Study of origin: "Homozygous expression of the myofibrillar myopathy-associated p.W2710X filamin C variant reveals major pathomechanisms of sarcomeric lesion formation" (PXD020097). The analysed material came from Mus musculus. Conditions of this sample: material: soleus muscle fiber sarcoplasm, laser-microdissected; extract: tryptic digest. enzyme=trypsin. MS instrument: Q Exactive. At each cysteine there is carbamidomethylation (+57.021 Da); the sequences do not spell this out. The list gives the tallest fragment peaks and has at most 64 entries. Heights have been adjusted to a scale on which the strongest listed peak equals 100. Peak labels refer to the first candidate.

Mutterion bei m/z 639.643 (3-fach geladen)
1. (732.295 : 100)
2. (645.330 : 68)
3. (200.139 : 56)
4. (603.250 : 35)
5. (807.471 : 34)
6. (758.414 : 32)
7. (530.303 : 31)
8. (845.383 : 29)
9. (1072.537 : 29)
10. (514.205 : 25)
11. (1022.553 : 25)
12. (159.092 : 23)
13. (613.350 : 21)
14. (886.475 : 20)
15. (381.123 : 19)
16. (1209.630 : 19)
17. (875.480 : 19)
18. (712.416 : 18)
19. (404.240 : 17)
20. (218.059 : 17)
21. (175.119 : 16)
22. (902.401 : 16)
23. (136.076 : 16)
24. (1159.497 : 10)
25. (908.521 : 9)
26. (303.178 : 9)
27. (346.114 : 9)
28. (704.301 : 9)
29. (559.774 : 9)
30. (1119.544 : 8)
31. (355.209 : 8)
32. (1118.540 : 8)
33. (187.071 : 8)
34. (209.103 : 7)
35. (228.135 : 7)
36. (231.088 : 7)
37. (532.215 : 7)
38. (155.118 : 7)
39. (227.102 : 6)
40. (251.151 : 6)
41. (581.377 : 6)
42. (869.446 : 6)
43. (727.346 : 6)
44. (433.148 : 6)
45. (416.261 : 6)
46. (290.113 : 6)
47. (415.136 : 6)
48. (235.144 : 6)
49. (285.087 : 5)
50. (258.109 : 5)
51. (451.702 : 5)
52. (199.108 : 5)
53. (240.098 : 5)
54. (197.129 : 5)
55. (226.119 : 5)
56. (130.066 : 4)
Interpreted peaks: 175.119 y1 +R, 303.178 y2 +Q, 416.261 y3 +L, 530.303 y4 +N, 645.330 y5 +D, 758.414 y6 +I, 886.475 y7 +Q, 1072.537 y9 +GE, 209.103 b2 +HA, 346.114 b3 +D[+21.9819], 433.148 b4 +S, 532.215 b5 +V, 603.250 b6 +A, 732.295 b7 +E, 845.383 b8 +L, 902.401 b9 +G, 451.702 b9^2+, 1159.497 b11 +EQ, 869.446 y7-NH3, 415.136 b4-H2O, 514.205 b5-H2O, 704.301 a7, 187.071 int(GE), 200.139 int(NL-CO), 228.135 int(NL), 240.098 int(EQ-H2O), 258.109 int(EQ)
Match: HADSVAELGEQIDNLQR + a sodium ion in place of a proton (+21.982 Da) (site open) (prob. 90%)
Observed mass: 1915.907 Da